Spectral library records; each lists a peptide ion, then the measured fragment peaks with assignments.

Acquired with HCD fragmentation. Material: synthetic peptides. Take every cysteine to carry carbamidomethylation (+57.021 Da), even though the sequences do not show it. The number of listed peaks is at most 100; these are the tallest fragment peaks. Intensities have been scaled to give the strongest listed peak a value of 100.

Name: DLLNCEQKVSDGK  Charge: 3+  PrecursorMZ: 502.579
110.071 : 2
120.081 : 4
129.102 : 14 [y1-18]
130.086 : 3 [y1-17]
132.076 : 3
133.043 : 2 [Imm-C(cam)]
136.076 : 3
138.091 : 1
141.102 : 4
147.113 : 6 [y1]
156.102 : 3
157.133 : 1
173.128 : 1
175.119 : 3
183.112 : 10
183.149 : 1
184.097 : 2
186.123 : 3 [y2-18]
187.107 : 1 [y2-17]
191.118 : 2
199.180 : 2
200.140 : 2 [LN-28 internal]
201.123 : 100 [a2]
204.134 : 29 [y2]
207.112 : 1
211.107 : 3 [b2-18]
223.107 : 1
228.134 : 6 [LN internal]
229.118 : 23 [b2]
240.134 : 2
257.160 : 1 [QK internal]
260.196 : 2
275.080 : 5 [NC internal]
290.080 : 2 [CE internal]
296.195 : 2
319.161 : 5 [y3]
342.203 : 1 [b3]
388.165 : 3 [LNC internal]
402.243 : 1
404.122 : 2 [NCE internal]
406.192 : 15 [y4]
415.736 : 4
418.138 : 2 [CEQ internal]
430.230 : 2 [KVSD internal]
436.726 : 1 [y8-18^2+]
440.231 : 1
440.288 : 1
458.298 : 3
473.279 : 2
474.260 : 2
480.758 : 1
485.240 : 2
493.753 : 2
505.260 : 9 [y5]
516.742 : 2 [y9-18^2+]
517.240 : 3
525.747 : 19 [y9^2+]
530.737 : 1
532.178 : 1 [NCEQ internal]
553.318 : 1
565.247 : 2
565.742 : 3
573.764 : 2 [y10-18^2+]
574.253 : 11 [y10-17^2+]
582.768 : 39 [y10^2+]
588.257 : 2
599.293 : 2
620.326 : 2
621.791 : 1
622.292 : 2
630.303 : 3 [y11-18^2+]
630.799 : 6 [y11-17^2+]
633.356 : 6 [y6]
636.283 : 2
639.310 : 44 [y11^2+]
643.247 : 1
644.309 : 2
645.286 : 2
650.316 : 1
652.869 : 1
654.373 : 1
689.362 : 2
700.841 : 2
726.380 : 1
739.345 : 1
743.399 : 2 [y7-18]
744.391 : 3 [y7-17]
758.352 : 1
759.351 : 2
761.417 : 6 [y7]
847.359 : 3
854.420 : 1
855.412 : 1
872.436 : 5
890.454 : 8 [y8]
961.403 : 4
1050.489 : 7 [y9]
1074.487 : 4
1164.519 : 2 [y10]
1175.495 : 2
Match confidence: 99%

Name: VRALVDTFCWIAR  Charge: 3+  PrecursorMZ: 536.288
110.071 : 3
112.086 : 3 [Imm-R-17]
116.016 : 3
116.070 : 3
120.081 : 100 [b2-17^2+]
129.102 : 13
130.064 : 5
132.080 : 3
133.043 : 21 [Imm-C(cam)]
136.075 : 5
141.102 : 2
147.112 : 5
156.076 : 6
157.132 : 3 [AL-28 internal]
158.092 : 5 [y1-17]
159.091 : 18 [Imm-W]
165.101 : 7
171.076 : 3
175.119 : 34 [y1]
178.218 : 2
183.149 : 7
185.128 : 4 [AL internal]
185.163 : 2
189.127 : 5
191.117 : 3
199.179 : 2
201.121 : 3
205.121 : 5
207.111 : 4
211.142 : 4
217.081 : 2 [DT internal]
217.132 : 3
221.127 : 6
229.128 : 6 [y2-17]
233.164 : 3
239.148 : 6 [b2-17]
243.115 : 3
246.155 : 21 [y2]
255.148 : 3
256.689 : 2
264.650 : 5 [y4-17^2+]
269.184 : 3
272.175 : 10 [WI-28 internal]
300.170 : 4 [WI internal]
308.105 : 3 [FC internal]
310.184 : 4 [b3-17]
318.142 : 2
319.122 : 14 [CW-28 internal]
327.213 : 5 [b3]
342.213 : 5 [y3-17]
347.116 : 16 [CW internal]
353.177 : 4 [y5^2+]
359.239 : 38 [y3]
378.222 : 2 [b7^2+]
395.279 : 2
412.302 : 5 [a4]
423.271 : 4 [b4-17]
428.755 : 5
440.298 : 19 [b4]
460.199 : 6 [CWI internal]
476.291 : 2
511.366 : 8 [a5]
539.368 : 15 [b5]
545.318 : 71 [y4]
547.317 : 3
555.322 : 2
556.392 : 4
563.827 : 2
582.408 : 3
638.359 : 3
639.368 : 3
654.392 : 71 [b6]
656.385 : 5
678.845 : 3
682.364 : 3
688.326 : 5 [y5-17]
705.348 : 84 [y5]
711.418 : 12
727.444 : 6 [a7]
737.430 : 32 [b7-18]
739.421 : 4
755.439 : 41 [b7]
783.500 : 2
827.448 : 2
830.483 : 3
852.417 : 12 [y6]
856.508 : 3
858.481 : 2
874.504 : 14
875.524 : 9
876.512 : 2
884.502 : 4 [b8-18]
886.521 : 2
902.509 : 15 [b8]
934.429 : 2
971.530 : 4
1034.557 : 4
1062.538 : 4 [b9]
1068.487 : 3 [y8]
1220.593 : 2
Match confidence: 99%